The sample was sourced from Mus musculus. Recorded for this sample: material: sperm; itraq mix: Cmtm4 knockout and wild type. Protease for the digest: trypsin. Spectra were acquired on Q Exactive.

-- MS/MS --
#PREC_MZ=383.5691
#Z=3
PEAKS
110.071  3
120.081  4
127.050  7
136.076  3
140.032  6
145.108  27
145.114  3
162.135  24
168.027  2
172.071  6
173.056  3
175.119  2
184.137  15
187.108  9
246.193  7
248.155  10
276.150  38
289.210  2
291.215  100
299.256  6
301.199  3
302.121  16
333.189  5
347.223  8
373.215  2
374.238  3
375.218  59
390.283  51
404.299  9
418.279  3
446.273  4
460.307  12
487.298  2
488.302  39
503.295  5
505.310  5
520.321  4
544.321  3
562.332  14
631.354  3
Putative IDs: {"(+144.10)-MVLVGDVK(+144.10)": "confident"}
Mods: an iTRAQ 4-plex tag on the N-terminus and an iTRAQ 4-plex tag on K8 | Calculated mass: 1147.6879 Da | Precursor mass error: -2.1 ppm | Matched intensity: 71% | Cleavages seen: 7 of 7 | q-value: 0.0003 | Neutral mass: 1147.685 Da | Residues the ladder does not order: none
Matched peaks: y1 (291.215), y2 (390.283), y3 (505.310), y4 (562.332), b1 (276.150), b2 (375.218), b3 (488.302), y3-H2O (487.298), y4-H2O (544.321), a1 (248.155), a2 (347.223), a3 (460.307), int GD (173.056), tag ion (145.108)